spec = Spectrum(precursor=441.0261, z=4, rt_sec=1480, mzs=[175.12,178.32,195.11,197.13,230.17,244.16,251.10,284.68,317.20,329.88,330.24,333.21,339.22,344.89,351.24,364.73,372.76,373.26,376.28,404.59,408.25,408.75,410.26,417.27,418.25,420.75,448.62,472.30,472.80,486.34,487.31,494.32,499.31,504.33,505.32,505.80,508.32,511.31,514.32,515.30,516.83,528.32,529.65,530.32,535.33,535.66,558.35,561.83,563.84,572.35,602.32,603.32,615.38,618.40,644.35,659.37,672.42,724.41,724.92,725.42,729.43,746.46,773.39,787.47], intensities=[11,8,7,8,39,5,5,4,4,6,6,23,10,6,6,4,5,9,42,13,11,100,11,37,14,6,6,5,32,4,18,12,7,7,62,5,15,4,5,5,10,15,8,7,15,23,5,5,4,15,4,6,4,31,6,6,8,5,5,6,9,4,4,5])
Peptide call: GK(+229.16)GDK(+229.16)AQIEK(+229.16) - 0.99
Modifications: a TMT 6/10/11-plex tag on K2, a TMT 6/10/11-plex tag on K5 and a TMT 6/10/11-plex tag on K10
Elemental formula: C69[13C]12H140N17[15N]3O22
Error: -0.7 ppm
Intensity explained: 38%
Bonds covered: 6 of 9
Protein match: 60 kDa heat shock protein, mitochondrial (HSPD1, P10809)
Protein's organism: Homo sapiens
Precursor neutral mass: 1760.075 Da
Order not shown by the fragments: G1-G3, D4-K5
Peak labels: 230.17: intact tag, 244.16: y(2)-H2O²⁺, 339.22: b(6)³⁺, 364.73: y(4)-H2O²⁺, 376.28: y(1), 472.30: b(3), 472.80: b(5)²⁺, 487.31: y(2)-H2O, 499.31: b(6)-H2O²⁺, 505.32: y(2), 508.32: b(6)²⁺, 563.84: b(7)-NH3²⁺, 572.35: b(7)²⁺, 618.40: y(3), 729.43: y(4)-NH3, 746.46: y(4)

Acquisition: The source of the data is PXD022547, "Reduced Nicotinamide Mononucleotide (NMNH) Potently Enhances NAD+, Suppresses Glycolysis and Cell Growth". The specimen is from Homo sapiens. Conditions of this sample: material: cultured cells. Peptides were generated by digestion with trypsin. Acquisition: HCD on Orbitrap Fusion Lumos.